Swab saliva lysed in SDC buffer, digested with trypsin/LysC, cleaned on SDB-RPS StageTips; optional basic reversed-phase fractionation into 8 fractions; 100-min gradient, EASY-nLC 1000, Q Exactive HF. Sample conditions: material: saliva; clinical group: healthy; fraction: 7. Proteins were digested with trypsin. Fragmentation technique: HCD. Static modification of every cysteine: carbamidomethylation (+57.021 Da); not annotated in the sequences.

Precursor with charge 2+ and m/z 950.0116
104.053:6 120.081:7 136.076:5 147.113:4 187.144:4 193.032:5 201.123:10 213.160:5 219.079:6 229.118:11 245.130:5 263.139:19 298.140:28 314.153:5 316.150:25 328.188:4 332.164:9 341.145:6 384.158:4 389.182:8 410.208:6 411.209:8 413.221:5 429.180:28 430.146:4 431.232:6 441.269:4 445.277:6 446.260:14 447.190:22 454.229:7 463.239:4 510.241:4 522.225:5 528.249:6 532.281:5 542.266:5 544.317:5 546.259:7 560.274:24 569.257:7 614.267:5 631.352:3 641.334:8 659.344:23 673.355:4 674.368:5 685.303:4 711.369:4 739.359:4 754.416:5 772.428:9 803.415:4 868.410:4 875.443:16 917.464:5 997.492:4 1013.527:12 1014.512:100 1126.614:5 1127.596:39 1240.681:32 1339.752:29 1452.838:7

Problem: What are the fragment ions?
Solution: {"147.113": "y1+ +K", "446.260": "y4+ +GLQ(+0.98)", "674.368": "y6+ +ID", "803.415": "y7+ +E", "917.464": "y8+ +N", "1014.512": "y9+ +P", "1127.596": "y10+ +L", "1240.681": "y11+ +L", "1339.752": "y12+ +V", "1452.838": "y13+ +I", "229.118": "b2+ +DL", "316.150": "b3+ +S", "447.190": "b4+ +M", "560.274": "b5+ +I", "659.344": "b6+ +V", "772.428": "b7+ +L", "997.492": "y9-NH3+", "298.140": "b3-H2O+", "429.180": "b4-H2O+", "542.266": "b5-H2O+", "641.334": "b6-H2O+", "754.416": "b7-H2O+", "201.123": "a2+", "532.281": "a5+", "631.352": "a6+", "213.160": "internal IV", "219.079": "internal SM", "245.130": "internal MI", "314.153": "internal LSM-H2O", "332.164": "internal LSM", "341.145": "internal PNE", "431.232": "internal SMIV", "454.229": "internal LPNE", "569.257": "internal PNEID", "104.053": "imm(M)"}

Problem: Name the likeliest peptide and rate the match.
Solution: DLSMIVLLPNEIDGLQ(+0.98)K
Chance of being right: 0.99

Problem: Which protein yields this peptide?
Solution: Serpin B3 (SERPINB3, P29508), residues 240 to 256 (not unique: other genes encoding it, 1).

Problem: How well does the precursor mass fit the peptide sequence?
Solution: Calc. m/z 950.0108, error +0.8 ppm.

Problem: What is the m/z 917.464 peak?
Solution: That's y8+ at m/z 917.464, in other words the last 8 residues (NEIDGLQK), charge 1+.

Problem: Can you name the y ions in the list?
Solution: y1, y4, y6, y7, y8, y9, y10, y11, y12 and y13.